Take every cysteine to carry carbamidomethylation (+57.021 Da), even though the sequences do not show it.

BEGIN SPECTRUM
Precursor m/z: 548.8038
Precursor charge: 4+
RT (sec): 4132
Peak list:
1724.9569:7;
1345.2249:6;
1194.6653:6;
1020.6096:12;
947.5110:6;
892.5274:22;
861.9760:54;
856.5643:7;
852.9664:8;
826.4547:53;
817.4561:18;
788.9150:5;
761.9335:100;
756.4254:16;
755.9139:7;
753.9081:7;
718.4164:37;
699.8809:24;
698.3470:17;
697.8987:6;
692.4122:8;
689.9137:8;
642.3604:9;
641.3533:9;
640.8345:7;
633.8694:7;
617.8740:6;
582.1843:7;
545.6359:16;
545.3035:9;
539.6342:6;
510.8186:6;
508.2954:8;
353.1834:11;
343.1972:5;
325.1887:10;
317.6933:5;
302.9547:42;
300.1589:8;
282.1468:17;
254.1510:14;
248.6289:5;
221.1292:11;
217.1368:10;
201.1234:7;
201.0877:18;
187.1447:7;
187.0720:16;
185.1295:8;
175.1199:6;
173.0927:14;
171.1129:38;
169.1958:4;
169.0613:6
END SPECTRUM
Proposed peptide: AVEGLAESGGSTLKSIERFLK
Match confidence: 0.99
Other contenders: none
Modifications: none
Calculated mass: 2191.1848 Da
Precursor error: +0.6 ppm
Share of listed intensity explained: 60%
Bonds covered: 11 of 20
Order not shown by the fragments: A1-V2, G4-L5, G10-S11, T12-L13, S15-I16, E17-K21
Assignments: y14++ (761.9335), y16++ (861.9760), y15++ (826.4547), b2 (171.1129), y13++ (718.4164), y7 (892.5274), y15-H2O++ (817.4561), AE internal (201.0877), b3-H2O (282.1468), EG internal (187.0720), AE-CO internal (173.0927), y8 (1020.6096), y12++ (689.9137), y14+++ (508.2954), y16-H2O++ (852.9664), b3 (300.1589), LA internal (185.1295), y5 (692.4122), SI internal (201.1234), EG-H2O internal (169.0613), y10++ (617.8740), y8++ (510.8186)

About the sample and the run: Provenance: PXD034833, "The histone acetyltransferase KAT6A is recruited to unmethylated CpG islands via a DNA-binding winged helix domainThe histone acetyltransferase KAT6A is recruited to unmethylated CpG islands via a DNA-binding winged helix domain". Species sampled: Homo sapiens. Sample details: strain: HEK293; material: cells; extract: FLAG immunoprecipitation. Enzyme used for proteolysis: trypsin. Data were collected with HCD fragmentation on Q Exactive HF.